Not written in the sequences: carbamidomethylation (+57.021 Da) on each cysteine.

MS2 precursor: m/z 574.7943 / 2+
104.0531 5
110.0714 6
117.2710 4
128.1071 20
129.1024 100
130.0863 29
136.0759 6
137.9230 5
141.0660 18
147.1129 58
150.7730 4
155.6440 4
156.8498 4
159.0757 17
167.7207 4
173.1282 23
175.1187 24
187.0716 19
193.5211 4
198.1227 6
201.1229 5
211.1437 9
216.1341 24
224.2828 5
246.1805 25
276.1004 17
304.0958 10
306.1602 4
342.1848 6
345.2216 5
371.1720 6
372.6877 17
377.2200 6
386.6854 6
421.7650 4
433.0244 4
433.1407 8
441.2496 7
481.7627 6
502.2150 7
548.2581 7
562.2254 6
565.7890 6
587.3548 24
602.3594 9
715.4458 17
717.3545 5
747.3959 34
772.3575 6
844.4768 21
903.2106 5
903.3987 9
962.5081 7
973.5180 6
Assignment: GESKCPLMVK (confidence 99%)
Modified residues: only the fixed ones
Chemical formula: C48H85N13O15S2
Theoretical neutral mass: 1147.5730 Da
Explained intensity: 55%
Bonds covered: 6 of 9
From protein: Transthyretin (TTR, P02766)
Residues: 26-35
Order not shown by the fragments: G1-E2, S3-K4, P6-L7
Peak labels:
immonium M 104.0531
y1-H2O 129.1024
y1-NH3 130.0863
y1 147.1129
a2 159.0757
b2 187.0716
y2 246.1805
internal-PLM 342.1848
internal-CPL 371.1720
y3 377.2200
b7^2+ 386.6854
internal-PLMV 441.2496
y8^2+ 481.7627
internal-CPLM 502.2150
b5 562.2254
precursor-H2O^2+ 565.7890
y5 587.3548
y6 747.3959
b7 772.3575
b8 903.3987
y8 962.5081

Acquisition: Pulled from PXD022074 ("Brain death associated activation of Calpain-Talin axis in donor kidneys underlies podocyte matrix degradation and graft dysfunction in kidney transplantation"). The sample derives from Homo sapiens. Conditions of this sample: run type: fraction series; material: kidney cortex biopsy, pooled; fraction: gel slice 13. The proteins had been digested by trypsin. For these measurements the instrument was Q Exactive HF.